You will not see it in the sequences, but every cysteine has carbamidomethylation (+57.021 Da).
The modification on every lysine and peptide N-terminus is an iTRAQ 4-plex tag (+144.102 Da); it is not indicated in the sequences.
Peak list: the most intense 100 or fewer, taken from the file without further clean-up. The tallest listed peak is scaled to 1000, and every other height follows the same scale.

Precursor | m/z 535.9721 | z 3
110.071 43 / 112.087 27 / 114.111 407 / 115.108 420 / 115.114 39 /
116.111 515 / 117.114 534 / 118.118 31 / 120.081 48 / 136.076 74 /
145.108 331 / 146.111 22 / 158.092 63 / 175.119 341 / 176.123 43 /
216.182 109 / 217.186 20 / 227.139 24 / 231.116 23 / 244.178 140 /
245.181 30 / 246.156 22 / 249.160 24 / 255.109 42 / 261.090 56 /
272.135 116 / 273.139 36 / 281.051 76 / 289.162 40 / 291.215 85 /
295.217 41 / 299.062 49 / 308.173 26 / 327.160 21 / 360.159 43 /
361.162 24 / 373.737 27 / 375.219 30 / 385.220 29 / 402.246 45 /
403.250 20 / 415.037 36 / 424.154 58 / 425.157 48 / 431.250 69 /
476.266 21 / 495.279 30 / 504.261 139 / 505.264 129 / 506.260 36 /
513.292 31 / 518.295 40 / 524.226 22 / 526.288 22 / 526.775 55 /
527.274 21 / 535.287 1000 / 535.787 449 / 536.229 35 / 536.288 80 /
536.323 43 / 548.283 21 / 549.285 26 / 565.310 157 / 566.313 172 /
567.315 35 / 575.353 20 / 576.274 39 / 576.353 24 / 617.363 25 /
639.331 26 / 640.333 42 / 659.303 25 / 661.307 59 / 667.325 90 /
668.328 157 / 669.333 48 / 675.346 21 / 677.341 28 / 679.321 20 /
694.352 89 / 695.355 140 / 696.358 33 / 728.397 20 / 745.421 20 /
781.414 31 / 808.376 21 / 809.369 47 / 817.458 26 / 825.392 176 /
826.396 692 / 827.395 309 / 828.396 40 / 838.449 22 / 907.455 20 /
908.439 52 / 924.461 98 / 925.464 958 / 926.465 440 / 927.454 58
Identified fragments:
y1: 175.119
y4: 518.295
y5: 617.363
y6: 745.421
b4++: 373.737
b5++: 431.250
b6++: 495.279
y1-NH3: 158.092
y6-NH3: 728.397
imm. R-NH3: 112.087
intact tag: 145.108
reporter ion: 114.111
reporter ion: 115.108
reporter ion: 115.114
reporter ion: 116.111
reporter ion: 117.114
reporter ion isotope: 118.118
intact tag isotope: 146.111
y1 isotope: 176.123
Interpretation: KSLEDQVETLR (high, 90%)
Mods: only the fixed ones; Chemical formula: C63[13C]6H120N18[15N]2O23; Calculated mass: 1604.8977 Da; Precursor error: -2.0 ppm; Intensity explained: 28%; Backbone bonds with an ion: 5 of 10; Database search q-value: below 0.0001; Protein match: Glucosidase 2 subunit beta (Prkcsh, O08795); Residues: 167-177; Organism: Mus musculus; Observed mass: 1604.894 Da

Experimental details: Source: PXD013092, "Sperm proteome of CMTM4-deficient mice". Sample: Mus musculus. Conditions of this sample: material: sperm; itraq mix: Cmtm4 knockout and wild type. Proteolysis: trypsin. Instrument of acquisition: Q Exactive.